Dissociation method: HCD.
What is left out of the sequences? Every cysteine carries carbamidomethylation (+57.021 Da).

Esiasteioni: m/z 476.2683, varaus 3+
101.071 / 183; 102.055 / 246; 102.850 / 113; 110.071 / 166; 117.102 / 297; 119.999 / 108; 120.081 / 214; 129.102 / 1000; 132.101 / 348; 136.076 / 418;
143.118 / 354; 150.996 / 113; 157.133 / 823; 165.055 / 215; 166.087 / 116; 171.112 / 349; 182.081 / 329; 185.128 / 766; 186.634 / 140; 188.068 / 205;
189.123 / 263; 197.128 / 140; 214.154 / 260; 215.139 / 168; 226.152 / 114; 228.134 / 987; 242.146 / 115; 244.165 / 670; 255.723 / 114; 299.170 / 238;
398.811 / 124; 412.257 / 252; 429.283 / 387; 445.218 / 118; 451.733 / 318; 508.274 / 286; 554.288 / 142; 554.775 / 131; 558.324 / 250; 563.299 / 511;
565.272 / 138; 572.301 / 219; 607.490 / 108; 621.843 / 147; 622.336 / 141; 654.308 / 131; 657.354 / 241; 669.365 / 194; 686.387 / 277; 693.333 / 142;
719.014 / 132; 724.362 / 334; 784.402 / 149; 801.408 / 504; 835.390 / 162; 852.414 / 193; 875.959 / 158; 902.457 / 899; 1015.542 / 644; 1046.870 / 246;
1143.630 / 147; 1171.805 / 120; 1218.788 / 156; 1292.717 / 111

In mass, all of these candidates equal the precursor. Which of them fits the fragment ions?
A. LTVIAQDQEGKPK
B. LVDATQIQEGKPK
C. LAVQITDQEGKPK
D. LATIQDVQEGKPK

Answer C: LAVQITDQEGKPK.

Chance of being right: 99%
Peak identities:
imm Q	101.07
imm E	102.06
y1-H2O	129.10
int AV-CO	143.12
a2	157.13
int AV	171.11
b2	185.13
y3^2+	186.63
int IT-H2O	197.13
int IT	215.14
int VQ	228.13
y2	244.17
int AVQ	299.17
b4	412.26
y4	429.28
y8^2+	451.73
y9^2+	508.27
y5	558.32
y10-H2O^2+	563.30
y10^2+	572.30
y11^2+	621.84
y12^2+	657.35
y6-NH3	669.37
y6	686.39
y7	801.41
y8	902.46
y9	1015.54